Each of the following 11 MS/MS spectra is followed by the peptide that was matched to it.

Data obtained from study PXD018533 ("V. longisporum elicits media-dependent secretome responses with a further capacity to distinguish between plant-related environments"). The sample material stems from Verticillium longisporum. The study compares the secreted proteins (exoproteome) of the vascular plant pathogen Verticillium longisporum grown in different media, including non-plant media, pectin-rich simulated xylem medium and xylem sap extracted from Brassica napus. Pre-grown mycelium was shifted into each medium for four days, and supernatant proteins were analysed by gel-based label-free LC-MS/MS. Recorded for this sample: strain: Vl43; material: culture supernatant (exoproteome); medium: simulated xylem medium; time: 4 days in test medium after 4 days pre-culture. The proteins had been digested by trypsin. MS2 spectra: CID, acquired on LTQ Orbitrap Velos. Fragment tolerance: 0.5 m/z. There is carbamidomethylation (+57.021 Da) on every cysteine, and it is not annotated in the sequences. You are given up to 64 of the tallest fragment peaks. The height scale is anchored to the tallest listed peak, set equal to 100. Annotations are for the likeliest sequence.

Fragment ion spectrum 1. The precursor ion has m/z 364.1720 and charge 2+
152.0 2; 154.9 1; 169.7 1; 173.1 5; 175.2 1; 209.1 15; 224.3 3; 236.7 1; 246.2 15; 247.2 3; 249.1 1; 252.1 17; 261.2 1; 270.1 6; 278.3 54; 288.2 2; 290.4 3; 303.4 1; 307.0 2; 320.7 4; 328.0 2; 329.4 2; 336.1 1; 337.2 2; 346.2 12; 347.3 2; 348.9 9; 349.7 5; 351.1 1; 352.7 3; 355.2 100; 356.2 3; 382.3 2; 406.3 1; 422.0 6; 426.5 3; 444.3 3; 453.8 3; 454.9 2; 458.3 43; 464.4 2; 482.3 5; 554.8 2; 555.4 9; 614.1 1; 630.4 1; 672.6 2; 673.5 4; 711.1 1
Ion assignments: 246.2 (y2 +AR), 458.3 (y4 +PD), 555.4 (y5 +P), 278.3 (y5²⁺), 173.1 (b2 +DG), 270.1 (b3 +P), 482.3 (b5 +PD), 252.1 (b3-H2O), 355.2 (p-H2O²⁺)
First choice: DGPPDAR - fairly confident, 95%
Monoisotopic mass: 726.3297 Da
Mass error: -0.3 ppm
Cleavages seen: 3 of 6

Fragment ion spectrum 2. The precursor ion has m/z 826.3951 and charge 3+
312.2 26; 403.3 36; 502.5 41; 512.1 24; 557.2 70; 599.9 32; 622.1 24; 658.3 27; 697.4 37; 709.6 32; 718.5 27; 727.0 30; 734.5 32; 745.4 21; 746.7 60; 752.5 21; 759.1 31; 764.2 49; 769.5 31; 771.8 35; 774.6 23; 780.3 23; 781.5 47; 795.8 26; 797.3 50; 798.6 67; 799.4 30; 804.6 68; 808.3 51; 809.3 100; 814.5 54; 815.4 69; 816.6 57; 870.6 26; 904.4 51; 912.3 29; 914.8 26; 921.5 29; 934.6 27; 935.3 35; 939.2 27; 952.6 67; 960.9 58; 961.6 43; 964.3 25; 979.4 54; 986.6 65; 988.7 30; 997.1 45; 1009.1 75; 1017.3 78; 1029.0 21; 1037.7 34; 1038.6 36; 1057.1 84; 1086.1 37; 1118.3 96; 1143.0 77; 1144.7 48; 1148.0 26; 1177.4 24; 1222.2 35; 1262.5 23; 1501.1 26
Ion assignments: 403.3 (y3 +LDR), 502.5 (y4 +V), 804.6 (y14²⁺), 904.4 (y16²⁺ +EA), 960.9 (y17²⁺ +L), 557.2 (b6), 870.6 (b9 +LEA), 774.6 (b14²⁺), 939.2 (b18²⁺), 988.7 (b19²⁺ +V), 912.3 (y9-H2O), 1029.0 (b20-H2O²⁺), 658.3 (y12-NH3²⁺ or y12-H2O²⁺), 795.8 (y14-NH3²⁺ or y14-H2O²⁺), 1017.3 (y18²⁺ or b10)
First choice: DDAAAILEAFQQCNNGGTVVLDR - fairly confident, 90%
Monoisotopic mass: 2476.1653 Da
Mass error: -0.7 ppm
Cleavages seen: 7 of 22
From protein: galacturonan 1,4-alpha-galacturonidase (BN1708_007441, A0A0G4MTP7)
Species: Verticillium longisporum

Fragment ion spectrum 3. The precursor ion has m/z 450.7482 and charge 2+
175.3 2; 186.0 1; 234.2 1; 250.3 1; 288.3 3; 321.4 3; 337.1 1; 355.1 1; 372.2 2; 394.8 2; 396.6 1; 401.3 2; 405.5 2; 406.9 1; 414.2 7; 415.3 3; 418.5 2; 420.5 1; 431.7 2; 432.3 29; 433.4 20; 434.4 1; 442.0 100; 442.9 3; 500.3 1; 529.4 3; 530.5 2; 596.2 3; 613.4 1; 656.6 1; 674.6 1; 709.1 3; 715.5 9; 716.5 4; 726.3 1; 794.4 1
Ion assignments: 288.3 (y2 +LR), 401.3 (y3 +L), 529.4 (y4 +Q), 715.5 (y6 +GE), 372.2 (b4), 596.2 (b6-NH3), 442.0 (p-H2O²⁺), 716.5 (y6+i)
First choice: ANGEQLLR - confident, 99%
Monoisotopic mass: 899.4825 Da
Mass error: -0.7 ppm
Cleavages seen: 4 of 7

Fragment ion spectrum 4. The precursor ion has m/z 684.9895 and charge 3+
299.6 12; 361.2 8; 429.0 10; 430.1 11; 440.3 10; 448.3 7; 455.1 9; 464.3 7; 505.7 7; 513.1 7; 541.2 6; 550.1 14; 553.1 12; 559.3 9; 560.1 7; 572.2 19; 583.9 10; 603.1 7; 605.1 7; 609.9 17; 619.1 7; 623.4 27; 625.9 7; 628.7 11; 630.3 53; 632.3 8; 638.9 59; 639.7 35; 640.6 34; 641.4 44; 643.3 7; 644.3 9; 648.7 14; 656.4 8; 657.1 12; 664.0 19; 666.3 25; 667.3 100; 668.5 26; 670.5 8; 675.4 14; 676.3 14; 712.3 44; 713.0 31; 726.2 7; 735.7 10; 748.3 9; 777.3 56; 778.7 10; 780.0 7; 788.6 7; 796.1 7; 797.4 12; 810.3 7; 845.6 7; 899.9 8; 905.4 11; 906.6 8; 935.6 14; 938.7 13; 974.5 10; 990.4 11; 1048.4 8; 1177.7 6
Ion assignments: 638.9 (y12²⁺), 712.3 (y13²⁺ +F), 748.3 (y14²⁺ +A), 797.4 (y15²⁺ +V), 559.3 (b5), 630.3 (b6 +A), 777.3 (b7 +F), 1048.4 (b10 +PSS), 666.3 (b13²⁺ +ADP), 541.2 (b5-H2O)
First choice: DSAWVAFPSSADPEGFEIK - fairly confident, 90%
Monoisotopic mass: 2051.9476 Da
Mass error: -0.5 ppm
Cleavages seen: 6 of 18

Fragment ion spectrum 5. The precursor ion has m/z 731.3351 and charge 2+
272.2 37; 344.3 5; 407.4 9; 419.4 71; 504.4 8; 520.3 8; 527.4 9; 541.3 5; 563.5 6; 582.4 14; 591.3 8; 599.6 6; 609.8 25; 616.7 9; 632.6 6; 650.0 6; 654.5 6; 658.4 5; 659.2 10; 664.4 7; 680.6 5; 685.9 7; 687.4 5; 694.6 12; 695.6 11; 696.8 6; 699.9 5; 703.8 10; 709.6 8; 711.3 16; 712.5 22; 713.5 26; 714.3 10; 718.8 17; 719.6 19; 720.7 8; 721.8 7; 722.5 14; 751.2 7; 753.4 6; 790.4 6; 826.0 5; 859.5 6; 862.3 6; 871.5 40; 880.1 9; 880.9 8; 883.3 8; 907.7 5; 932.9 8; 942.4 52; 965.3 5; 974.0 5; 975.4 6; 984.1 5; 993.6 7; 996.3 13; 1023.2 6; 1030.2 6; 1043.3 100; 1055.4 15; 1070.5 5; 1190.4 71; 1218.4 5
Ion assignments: 272.2 (y2 +PR), 419.4 (y3 +F), 582.4 (y4 +Y), 711.3 (y5 +E), 871.5 (y6 +C), 942.4 (y7 +A), 1055.4 (y8 +L), 1218.4 (y9 +Y), 609.8 (y9²⁺), 407.4 (b3 +GWY), 520.3 (b4 +L), 591.3 (b5 +A), 751.2 (b6 +C), 880.1 (b7 +E), 1043.3 (b8 +Y), 1190.4 (b9 +F), 862.3 (b7-H2O), 722.5 (p-H2O²⁺)
First choice: GWYLACEYFPR - confident, 99%
Monoisotopic mass: 1460.6547 Da
Mass error: +0.6 ppm
Cleavages seen: 8 of 10

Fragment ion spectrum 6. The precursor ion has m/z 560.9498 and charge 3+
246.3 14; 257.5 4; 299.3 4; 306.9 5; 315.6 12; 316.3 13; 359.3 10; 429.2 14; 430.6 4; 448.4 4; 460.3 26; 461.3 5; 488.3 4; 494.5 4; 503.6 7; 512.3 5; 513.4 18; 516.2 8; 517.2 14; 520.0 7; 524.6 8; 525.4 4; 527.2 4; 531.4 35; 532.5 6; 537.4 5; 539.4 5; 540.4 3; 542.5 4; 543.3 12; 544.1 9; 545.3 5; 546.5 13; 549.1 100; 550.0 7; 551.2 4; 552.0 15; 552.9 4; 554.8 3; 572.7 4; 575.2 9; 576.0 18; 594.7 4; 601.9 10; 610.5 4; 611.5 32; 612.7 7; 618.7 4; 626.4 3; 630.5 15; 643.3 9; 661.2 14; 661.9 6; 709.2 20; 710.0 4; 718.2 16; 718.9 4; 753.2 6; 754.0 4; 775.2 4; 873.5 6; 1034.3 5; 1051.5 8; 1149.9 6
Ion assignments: 460.3 (y4), 630.5 (y6 +LG), 549.1 (y10²⁺), 718.9 (y13²⁺ +NPE), 1051.5 (b9), 611.5 (b11²⁺ +LG), 754.0 (b14²⁺ +TPS), 359.3 (y3 or b3), 517.2 (y5 or b9-H2O²⁺), 461.3 (y4+i)
First choice: M[+15.9949]PNPEQQPLLGTPSR - fairly confident, 90%
Monoisotopic mass: 1679.8301 Da
Mass error: -1.5 ppm
Cleavages seen: 5 of 14
From protein: DUF1275 domain protein (BN1708_008258, A0A0G4N242)
Species: Verticillium longisporum

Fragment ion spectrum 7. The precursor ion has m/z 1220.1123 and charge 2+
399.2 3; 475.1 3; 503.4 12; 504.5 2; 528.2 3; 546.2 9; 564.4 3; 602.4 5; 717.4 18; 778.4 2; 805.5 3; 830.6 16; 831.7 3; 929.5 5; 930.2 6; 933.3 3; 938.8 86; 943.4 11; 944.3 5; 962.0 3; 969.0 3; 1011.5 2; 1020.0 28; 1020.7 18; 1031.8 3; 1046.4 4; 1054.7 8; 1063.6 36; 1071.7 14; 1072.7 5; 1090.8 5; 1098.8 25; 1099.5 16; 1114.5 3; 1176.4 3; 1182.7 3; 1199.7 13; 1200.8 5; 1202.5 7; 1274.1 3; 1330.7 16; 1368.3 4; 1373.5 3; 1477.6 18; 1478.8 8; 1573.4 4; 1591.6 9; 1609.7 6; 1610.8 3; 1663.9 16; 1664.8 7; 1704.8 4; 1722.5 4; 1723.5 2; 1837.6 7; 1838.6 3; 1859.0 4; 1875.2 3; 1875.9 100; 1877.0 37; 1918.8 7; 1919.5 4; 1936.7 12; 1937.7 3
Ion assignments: 503.4 (y5), 602.4 (y6 +V), 717.4 (y7 +D), 830.6 (y8 +L), 943.4 (y9 +I), 1071.7 (y10 +Q), 1199.7 (y11 +Q), 1330.7 (y12 +M), 1477.6 (y13 +F), 1663.9 (y15 +GE), 1875.9 (y17 +PD), 938.8 (y17²⁺), 1020.0 (y18²⁺ +Y), 1063.6 (y19²⁺ +S), 1098.8 (y20²⁺ +A), 564.4 (b5), 1609.7 (b14), 1837.6 (b16 +LD), 1936.7 (b17 +V), 399.2 (y4-NH3), 1182.7 (y11-NH3), 1859.0 (y17-NH3), 546.2 (b5-H2O), 1591.6 (b14-H2O), 1704.8 (b15-H2O), 1918.8 (b17-H2O), 805.5 (a8), 1054.7 (y19-H2O²⁺ or y10-NH3), 504.5 (y5+i), 831.7 (y8+i), 1072.7 (y10+i), 1200.8 (y11+i), 1478.8 (y13+i), 1610.8 (b14+i), 1664.8 (y15+i), 1838.6 (b16+i), 1877.0 (y17+i), 1937.7 (b17+i)
First choice: EIASYPDGEFMQQILDVSGVLK - confident, 99%
Monoisotopic mass: 2438.2039 Da
Mass error: +2.5 ppm
Cleavages seen: 14 of 21
From protein: Uncharacterized protein (BN1708_006457, A0A0G4LF08)
Species: Verticillium longisporum

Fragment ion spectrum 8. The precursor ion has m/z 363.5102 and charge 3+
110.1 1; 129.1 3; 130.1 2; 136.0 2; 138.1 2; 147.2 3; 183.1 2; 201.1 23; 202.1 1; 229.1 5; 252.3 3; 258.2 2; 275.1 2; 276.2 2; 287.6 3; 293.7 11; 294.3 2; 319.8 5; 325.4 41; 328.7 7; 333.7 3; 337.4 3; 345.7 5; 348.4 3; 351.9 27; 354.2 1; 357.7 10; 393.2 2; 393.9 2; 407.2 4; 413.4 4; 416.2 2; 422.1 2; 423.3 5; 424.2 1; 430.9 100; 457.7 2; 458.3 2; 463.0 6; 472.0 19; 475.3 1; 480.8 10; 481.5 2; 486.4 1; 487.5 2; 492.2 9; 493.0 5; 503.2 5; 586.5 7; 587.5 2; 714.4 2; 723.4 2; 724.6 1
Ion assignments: 147.2 (y1 +K), 423.3 (y3 +FE), 586.5 (y4 +Y), 293.7 (y4²⁺), 430.9 (y6²⁺ +HH), 325.4 (y7³⁺ +L), 229.1 (b2 +DL), 503.2 (b4 +HH), 252.3 (b4²⁺), 333.7 (b5²⁺ +Y), 407.2 (b6²⁺ +F), 472.0 (b7²⁺ +E), 129.1 (y1-H2O), 258.2 (y2-H2O), 201.1 (a2), 357.7 (p-H2O³⁺), 424.2 (y3+i), 587.5 (y4+i)
First choice: DLHHYFEK - confident, 99%
Monoisotopic mass: 1087.5087 Da
Mass error: +0.1 ppm
Cleavages seen: 6 of 7

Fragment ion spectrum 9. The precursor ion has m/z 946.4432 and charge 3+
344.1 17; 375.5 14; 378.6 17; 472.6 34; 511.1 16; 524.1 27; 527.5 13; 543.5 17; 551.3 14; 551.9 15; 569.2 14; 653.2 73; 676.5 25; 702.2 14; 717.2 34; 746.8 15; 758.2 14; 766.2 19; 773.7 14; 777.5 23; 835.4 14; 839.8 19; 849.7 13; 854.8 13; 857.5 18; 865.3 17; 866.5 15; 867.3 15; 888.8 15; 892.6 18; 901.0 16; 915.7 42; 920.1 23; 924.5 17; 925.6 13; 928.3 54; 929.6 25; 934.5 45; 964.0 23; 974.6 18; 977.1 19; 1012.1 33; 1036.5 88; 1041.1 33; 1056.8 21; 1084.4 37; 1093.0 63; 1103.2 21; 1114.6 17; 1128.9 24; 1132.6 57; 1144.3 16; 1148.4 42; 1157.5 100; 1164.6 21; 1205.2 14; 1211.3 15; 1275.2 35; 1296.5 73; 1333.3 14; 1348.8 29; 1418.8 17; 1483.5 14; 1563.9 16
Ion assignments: 676.5 (y6), 777.5 (y7 +T), 892.6 (y8 +D), 1563.9 (y13), 839.8 (y14²⁺ +D), 1036.5 (y17²⁺ +TYE), 1093.0 (y18²⁺ +I), 1157.5 (y19²⁺ +E), 524.1 (b5), 653.2 (b6 +E), 766.2 (b7 +I), 867.3 (b8 +T), 1296.5 (b22²⁺), 977.1 (y16-H2O²⁺), 1205.2 (y20-H2O²⁺)
First choice: [-17.0265]-QLDALEITYEDWEQDLDTPYGIAR - fairly confident, 90%
Monoisotopic mass: 2836.3079 Da
Mass error: -0.1 ppm
Cleavages seen: 10 of 23

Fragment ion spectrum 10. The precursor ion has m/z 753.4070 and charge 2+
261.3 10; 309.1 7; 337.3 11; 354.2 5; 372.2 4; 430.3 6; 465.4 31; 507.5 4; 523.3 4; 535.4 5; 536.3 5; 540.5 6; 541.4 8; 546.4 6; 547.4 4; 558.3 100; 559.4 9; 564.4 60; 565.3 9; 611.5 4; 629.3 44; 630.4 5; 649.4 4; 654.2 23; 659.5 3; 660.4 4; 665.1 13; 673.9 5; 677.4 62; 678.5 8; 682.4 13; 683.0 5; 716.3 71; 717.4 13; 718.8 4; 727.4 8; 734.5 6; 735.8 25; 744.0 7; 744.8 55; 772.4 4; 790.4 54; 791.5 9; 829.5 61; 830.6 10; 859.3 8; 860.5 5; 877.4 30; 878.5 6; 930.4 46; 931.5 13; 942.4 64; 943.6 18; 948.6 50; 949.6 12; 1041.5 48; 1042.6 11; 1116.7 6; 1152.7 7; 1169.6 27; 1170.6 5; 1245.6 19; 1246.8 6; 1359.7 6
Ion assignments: 261.3 (y2 +NK), 558.3 (y5 +PAE), 629.3 (y6 +A), 716.3 (y7 +S), 829.5 (y8 +L), 942.4 (y9 +I), 1041.5 (y10 +V), 1169.6 (y11 +Q), 654.2 (y12²⁺ +H), 682.4 (y13²⁺ +G), 337.3 (b4), 465.4 (b5 +Q), 564.4 (b6 +V), 677.4 (b7 +I), 790.4 (b8 +L), 877.4 (b9 +S), 948.6 (b10 +A), 1116.7 (b12 +PA), 1245.6 (b13 +E), 1359.7 (b14 +N), 372.2 (y3-H2O), 541.4 (y5-NH3), 611.5 (y6-H2O), 1152.7 (y11-NH3), 546.4 (b6-H2O), 659.5 (b7-H2O), 660.4 (b7-NH3), 772.4 (b8-H2O), 859.3 (b9-H2O), 309.1 (a4), 536.3 (a6), 649.4 (a7), 744.8 (p-H2O²⁺), 559.4 (y5+i), 565.3 (b6+i), 630.4 (y6+i), 678.5 (b7+i), 717.4 (y7+i), 791.5 (b8+i), 830.6 (y8+i), 878.5 (b9+i), 949.6 (b10+i), 1042.6 (y10+i), 1170.6 (y11+i), 1246.8 (b13+i)
First choice: AAGHQVILSAPAENK - confident, 99%
Monoisotopic mass: 1504.7998 Da
Mass error: -0.2 ppm
Cleavages seen: 12 of 14

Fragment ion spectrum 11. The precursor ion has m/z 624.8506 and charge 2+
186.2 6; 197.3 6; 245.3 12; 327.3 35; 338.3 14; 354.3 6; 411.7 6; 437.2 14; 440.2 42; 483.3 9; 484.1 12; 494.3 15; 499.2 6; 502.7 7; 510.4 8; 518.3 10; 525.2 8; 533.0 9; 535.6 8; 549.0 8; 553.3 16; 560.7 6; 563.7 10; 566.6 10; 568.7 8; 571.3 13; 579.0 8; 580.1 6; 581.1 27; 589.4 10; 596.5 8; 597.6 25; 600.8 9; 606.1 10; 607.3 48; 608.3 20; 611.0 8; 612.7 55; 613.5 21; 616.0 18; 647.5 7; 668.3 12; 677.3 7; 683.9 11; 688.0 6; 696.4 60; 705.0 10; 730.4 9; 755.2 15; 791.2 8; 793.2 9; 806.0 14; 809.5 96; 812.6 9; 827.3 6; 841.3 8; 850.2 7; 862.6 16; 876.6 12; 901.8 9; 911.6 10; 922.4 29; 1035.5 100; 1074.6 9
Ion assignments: 338.3 (y2 +YR), 437.2 (y3 +V), 494.3 (y4 +G), 581.1 (y5 +S), 696.4 (y6 +D), 809.5 (y7 +I), 922.4 (y8 +L), 1035.5 (y9 +L), 518.3 (y9²⁺), 327.3 (b3 +NVL), 440.2 (b4 +L), 553.3 (b5 +I), 668.3 (b6 +D), 755.2 (b7 +S), 911.6 (b9 +GV), 1074.6 (b10 +Y), 186.2 (a2), 616.0 (p-H2O²⁺)
First choice: NVLLIDSGVYR - confident, 99%
Monoisotopic mass: 1247.6874 Da
Mass error: -0.6 ppm
Cleavages seen: 9 of 10